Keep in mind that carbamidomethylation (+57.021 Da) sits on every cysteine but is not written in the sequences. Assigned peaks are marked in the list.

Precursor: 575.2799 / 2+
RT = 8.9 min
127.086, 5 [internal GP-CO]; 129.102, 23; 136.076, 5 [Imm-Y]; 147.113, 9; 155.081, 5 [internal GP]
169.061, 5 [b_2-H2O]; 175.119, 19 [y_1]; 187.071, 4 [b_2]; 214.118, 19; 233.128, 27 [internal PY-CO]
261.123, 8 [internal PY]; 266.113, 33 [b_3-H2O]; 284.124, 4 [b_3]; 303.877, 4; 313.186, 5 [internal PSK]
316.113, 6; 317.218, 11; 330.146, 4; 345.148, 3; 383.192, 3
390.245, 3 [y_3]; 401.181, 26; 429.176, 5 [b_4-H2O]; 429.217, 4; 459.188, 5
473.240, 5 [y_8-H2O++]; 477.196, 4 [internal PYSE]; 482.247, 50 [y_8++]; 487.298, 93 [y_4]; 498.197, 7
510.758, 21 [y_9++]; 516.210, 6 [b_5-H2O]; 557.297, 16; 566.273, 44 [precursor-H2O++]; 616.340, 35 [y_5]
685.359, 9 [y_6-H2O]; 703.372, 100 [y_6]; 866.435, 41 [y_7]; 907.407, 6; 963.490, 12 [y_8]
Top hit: EGPYSEPSKR (prob. 99%)
Modifications: none; Molecular formula: C49H76N14O18; Mass error: -0.8 ppm; Share of listed intensity explained: 79%; Backbone bonds with an ion: 8 of 9; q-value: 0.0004; Species: Homo sapiens; Order not fixed by the main ion series: S8-K9

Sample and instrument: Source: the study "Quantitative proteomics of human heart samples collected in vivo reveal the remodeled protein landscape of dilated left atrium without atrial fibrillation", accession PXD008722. The biological source of the sample is Homo sapiens. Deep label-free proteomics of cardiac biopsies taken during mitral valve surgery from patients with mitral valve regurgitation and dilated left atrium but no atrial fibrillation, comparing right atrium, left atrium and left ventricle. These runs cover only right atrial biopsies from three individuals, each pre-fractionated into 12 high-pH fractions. Sample details: material: right atrium biopsy; clinical group: mitral valve regurgitation; fraction: 6. Protease used: trypsin. MS instrument: Q Exactive | fragmentation: HCD.